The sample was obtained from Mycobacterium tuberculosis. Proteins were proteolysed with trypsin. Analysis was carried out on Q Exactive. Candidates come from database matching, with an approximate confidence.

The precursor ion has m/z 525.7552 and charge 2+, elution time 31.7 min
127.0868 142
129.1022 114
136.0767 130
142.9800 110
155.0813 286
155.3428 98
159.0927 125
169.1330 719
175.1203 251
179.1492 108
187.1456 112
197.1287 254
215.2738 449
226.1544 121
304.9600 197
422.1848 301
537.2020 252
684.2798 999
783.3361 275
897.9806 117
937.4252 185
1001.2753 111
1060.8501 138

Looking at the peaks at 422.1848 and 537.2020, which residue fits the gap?
Subtraction gives 115.0172, which matches the residue mass of aspartate (D) (115.0269).

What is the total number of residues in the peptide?
Residue count: 9.

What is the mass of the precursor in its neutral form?
Taking the proton mass 1.00728 off the m/z and then multiplying by 2 gives 1049.496 Da.

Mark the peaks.
175.1203 y(1), 422.1848 y(3), 537.2020 y(4), 684.2798 y(5), 937.4252 y(8), 127.0868 int. GP-CO, 155.0813 int. GP, 169.1330 int. PV-CO, 197.1287 int. PV

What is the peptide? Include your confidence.
LGPVFDSC[+57.0215]R
How sure: firm

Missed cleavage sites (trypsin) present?
No, none.

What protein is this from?
Tryptophan synthase alpha chain (trpA, P9WFY1), residues 12 to 20.

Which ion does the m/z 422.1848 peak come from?
That's y(3) at m/z 422.1848, in other words the last 3 residues (SCR), charge 1+.